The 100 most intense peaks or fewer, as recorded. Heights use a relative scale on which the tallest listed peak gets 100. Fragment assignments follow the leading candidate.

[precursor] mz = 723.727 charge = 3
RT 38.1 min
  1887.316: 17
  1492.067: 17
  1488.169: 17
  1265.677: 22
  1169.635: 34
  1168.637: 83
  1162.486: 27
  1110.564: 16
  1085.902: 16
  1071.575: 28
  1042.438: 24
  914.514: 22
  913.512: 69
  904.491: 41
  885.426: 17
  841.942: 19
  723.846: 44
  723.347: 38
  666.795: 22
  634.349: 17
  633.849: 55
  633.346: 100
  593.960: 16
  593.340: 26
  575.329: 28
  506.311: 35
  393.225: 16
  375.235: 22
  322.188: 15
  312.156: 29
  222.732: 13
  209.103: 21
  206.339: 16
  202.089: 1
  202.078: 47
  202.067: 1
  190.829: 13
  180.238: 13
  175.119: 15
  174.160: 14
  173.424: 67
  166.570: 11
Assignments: 175.119 y1 +R, 375.235 y3 +VT, 913.512 y8, 1071.575 y10 +GT, 1168.637 y11 +P, 1265.677 y12 +P, 633.346 y12^2, 209.103 b2 +HA, 322.188 b3 +L, 393.225 b4 +A, 506.311 b5 +I, 593.340 b6 +S, 904.491 b9 +PVD, 575.329 b6-18, 312.156 int PVD, 633.849 y12^2 isotope, 634.349 y12^2 2nd isotope, 914.514 y8 isotope, 1169.635 y11 isotope
Leading candidate: HALAISPVDPPGTPNVIDVTR
Reliability: 99%
Lower-ranked matches: none close
Formula: C96H157N27O30 | Bonds covered: 11 of 20 | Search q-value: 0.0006 | Measured neutral mass: 2168.159 Da | Residues whose order the peaks leave open: H1-A2, P7-D9, G12-T13, P14-D18, V19-T20

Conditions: Salmon, beef fat and beetroot were mixed in 20% steps (21 mixtures), cooked repeatedly in ceramic vessels and the charred foodcrust was sampled after the 1st, 5th and 9th cooking and after 52 days of burial. Proteomics tested how well the recovered proteins reflect the food input. This deposit holds a few food reference runs and a foodcrust run. Digestion was done with trypsin. The mass spectrometer used was Orbitrap Fusion, with HCD as the fragmentation method.